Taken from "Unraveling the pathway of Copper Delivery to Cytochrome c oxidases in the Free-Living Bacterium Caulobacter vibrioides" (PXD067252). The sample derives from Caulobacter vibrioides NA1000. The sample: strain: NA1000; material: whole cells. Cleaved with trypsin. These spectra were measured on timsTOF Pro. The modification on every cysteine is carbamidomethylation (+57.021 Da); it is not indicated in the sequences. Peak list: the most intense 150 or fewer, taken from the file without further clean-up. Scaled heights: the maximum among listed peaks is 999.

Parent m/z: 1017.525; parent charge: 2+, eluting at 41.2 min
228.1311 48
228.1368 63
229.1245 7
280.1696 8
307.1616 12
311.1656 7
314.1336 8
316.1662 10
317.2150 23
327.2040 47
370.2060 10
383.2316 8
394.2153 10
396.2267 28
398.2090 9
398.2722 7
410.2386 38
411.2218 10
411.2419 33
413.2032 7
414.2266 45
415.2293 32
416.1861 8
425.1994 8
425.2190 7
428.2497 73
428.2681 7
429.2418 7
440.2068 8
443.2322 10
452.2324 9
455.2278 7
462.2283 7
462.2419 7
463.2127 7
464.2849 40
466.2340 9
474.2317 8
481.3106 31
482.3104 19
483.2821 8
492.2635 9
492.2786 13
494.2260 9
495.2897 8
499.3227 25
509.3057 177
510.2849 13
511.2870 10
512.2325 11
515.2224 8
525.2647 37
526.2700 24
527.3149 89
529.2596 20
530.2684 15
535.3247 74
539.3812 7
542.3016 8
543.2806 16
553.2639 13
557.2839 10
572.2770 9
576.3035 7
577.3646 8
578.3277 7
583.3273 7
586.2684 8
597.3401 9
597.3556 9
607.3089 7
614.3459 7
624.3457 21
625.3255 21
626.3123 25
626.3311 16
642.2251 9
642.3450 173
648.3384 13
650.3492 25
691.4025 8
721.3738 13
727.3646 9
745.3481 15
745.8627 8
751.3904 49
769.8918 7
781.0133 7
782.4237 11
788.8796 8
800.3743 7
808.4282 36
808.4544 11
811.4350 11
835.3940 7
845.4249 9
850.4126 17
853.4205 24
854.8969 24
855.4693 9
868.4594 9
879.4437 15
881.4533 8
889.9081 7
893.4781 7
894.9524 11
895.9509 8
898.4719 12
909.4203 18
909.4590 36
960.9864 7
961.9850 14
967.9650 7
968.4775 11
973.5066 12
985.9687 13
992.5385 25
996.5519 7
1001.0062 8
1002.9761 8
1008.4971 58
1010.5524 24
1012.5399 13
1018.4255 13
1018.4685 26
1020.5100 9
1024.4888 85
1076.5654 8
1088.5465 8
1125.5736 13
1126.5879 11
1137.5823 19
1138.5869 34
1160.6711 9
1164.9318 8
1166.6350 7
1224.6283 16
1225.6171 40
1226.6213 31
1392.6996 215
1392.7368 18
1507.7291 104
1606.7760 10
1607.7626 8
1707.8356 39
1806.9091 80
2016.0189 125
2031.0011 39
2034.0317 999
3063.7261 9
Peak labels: y3 (317.2150); y4 (464.2849); y5 (535.3247); y6 (650.3492); y7 (751.3904); y8 (808.4282); y9 (909.4590); y10 (1024.4888); y11 (1137.5823); y12 (1224.6283); y13^2+ (648.3384); y14 (1392.6996); y15 (1507.7291); y16 (1606.7760); y17 (1707.8356); y18 (1806.9091); y19^2+ (960.9864); b2 (228.1368); b3 (327.2040); b4 (428.2497); b5 (527.3149); b6 (642.3450); b10 (1010.5524); b11 (1125.5736); y15-H2O^2+ (745.3481); y15-NH3^2+ (745.8627); y17-H2O^2+ (845.4249); y18-H2O^2+ (894.9524); b4-H2O (410.2386); b4-NH3 (411.2218); b5-H2O (509.3057); b5-NH3 (510.2849); b6-H2O (624.3457); b6-NH3 (625.3255); b7-H2O (721.3738); b9-H2O (879.4437); b10-H2O (992.5385); a5 (499.3227); a6 (614.3459); prec-H2O^2+ (1008.4971); prec (2034.0317); int(TVDP) (413.2032); b6-NH3 iso1 (626.3311)
Peptide call: INVTVDPASIDTGTDAFGLK [almost certain, 99%]
Calculated monoisotopic mass: 2033.0317 Da
Intensity explained: 66%
Bonds covered: 17 of 19
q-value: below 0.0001
Taxon: Caulobacter vibrioides
Precursor neutral mass: 2033.035 Da
Order taken from the database: G18-K20